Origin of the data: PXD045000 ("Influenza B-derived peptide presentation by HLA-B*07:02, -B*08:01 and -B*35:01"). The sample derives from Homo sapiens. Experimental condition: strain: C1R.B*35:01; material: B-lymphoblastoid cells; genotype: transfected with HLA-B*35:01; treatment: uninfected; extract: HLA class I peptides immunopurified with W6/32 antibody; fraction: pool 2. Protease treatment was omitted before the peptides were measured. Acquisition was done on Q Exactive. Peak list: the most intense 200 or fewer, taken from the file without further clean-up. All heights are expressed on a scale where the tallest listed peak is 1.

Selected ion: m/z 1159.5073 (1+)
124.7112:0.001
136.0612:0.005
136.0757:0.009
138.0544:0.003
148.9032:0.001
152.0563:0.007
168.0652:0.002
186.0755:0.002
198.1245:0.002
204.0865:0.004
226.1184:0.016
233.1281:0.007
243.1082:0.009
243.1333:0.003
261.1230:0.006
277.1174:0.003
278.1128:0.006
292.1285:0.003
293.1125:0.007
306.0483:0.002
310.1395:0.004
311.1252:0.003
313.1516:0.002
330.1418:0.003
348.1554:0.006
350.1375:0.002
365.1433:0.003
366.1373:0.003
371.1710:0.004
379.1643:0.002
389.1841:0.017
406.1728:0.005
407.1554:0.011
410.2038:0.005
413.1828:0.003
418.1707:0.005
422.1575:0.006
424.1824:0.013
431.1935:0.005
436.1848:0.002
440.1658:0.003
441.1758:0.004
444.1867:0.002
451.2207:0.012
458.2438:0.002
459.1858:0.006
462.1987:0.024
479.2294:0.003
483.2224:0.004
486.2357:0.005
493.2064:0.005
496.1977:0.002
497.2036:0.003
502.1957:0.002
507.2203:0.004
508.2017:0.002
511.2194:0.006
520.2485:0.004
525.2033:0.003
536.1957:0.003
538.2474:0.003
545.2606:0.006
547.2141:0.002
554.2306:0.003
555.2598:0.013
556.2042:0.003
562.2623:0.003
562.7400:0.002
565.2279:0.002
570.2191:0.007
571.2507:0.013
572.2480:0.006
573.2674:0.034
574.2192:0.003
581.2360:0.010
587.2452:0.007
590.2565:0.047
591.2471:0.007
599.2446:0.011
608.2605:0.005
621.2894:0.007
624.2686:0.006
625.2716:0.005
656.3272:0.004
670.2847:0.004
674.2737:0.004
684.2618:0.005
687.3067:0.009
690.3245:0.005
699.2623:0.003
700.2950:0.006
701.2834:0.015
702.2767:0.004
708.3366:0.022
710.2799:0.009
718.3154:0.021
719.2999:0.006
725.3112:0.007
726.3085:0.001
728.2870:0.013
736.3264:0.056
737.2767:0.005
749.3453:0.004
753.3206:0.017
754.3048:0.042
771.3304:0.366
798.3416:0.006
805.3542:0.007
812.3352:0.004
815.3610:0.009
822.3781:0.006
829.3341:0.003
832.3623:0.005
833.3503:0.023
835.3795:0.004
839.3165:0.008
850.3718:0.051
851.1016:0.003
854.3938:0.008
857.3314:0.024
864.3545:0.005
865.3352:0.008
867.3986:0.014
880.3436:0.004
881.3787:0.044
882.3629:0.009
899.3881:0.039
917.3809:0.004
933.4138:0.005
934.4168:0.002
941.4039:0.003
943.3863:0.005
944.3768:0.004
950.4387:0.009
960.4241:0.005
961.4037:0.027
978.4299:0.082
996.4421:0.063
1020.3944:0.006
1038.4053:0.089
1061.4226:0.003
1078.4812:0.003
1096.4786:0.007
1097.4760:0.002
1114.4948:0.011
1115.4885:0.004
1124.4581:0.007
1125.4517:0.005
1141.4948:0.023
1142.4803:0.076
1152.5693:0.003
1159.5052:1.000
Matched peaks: 136.0757 (imm(Y)), 198.1245 (int. PQ-CO), 226.1184 (int. PQ), 233.1281 (a2), 243.1082 (int. NQ), 261.1230 (b2), 278.1128 (int. YN), 292.1285 (y2-H2O), 310.1395 (y2), 313.1516 (int. QPS), 330.1418 (int. PSY-H2O), 348.1554 (int. PSY), 365.1433 (int. SYN), 389.1841 (b3), 406.1728 (y3-H2O), 410.2038 (int. PQPS), 424.1824 (y3), 462.1987 (int. PSYN), 486.2357 (b4), 493.2064 (int. SYNQ), 555.2598 (b5-H2O), 570.2191 (y4-NH3), 573.2674 (b5), 587.2452 (y4), 590.2565 (int. PSYNQ), 674.2737 (y5), 687.3067 (int. PQPSYN), 708.3366 (a6), 718.3154 (b6-H2O), 719.2999 (b6-NH3), 736.3264 (b6), 753.3206 (y6-H2O), 754.3048 (y6-NH3), 771.3304 (y6), 822.3781 (a7), 832.3623 (b7-H2O), 833.3503 (b7-NH3), 850.3718 (b7), 881.3787 (y7-H2O), 882.3629 (y7-NH3), 899.3881 (y7), 950.4387 (a8), 960.4241 (b8-H2O), 961.4037 (b8-NH3), 978.4299 (b8), 996.4421 (y8), 1141.4948 (precursor-H2O), 1142.4803 (precursor-NH3), 1159.5052 (precursor)
Candidates, best first:
#1 YPQPSYNQY, near certain, 99%
Modifications: none; Formula: C54H70N12O17; Explained intensity: 79%; Cleavages seen: 8 of 8; Protein: Heterogeneous nuclear ribonucleoprotein U-like protein 1 (HNRNPUL1, Q9BUJ2); Organism: Homo sapiens; Order not fixed by the main ion series: none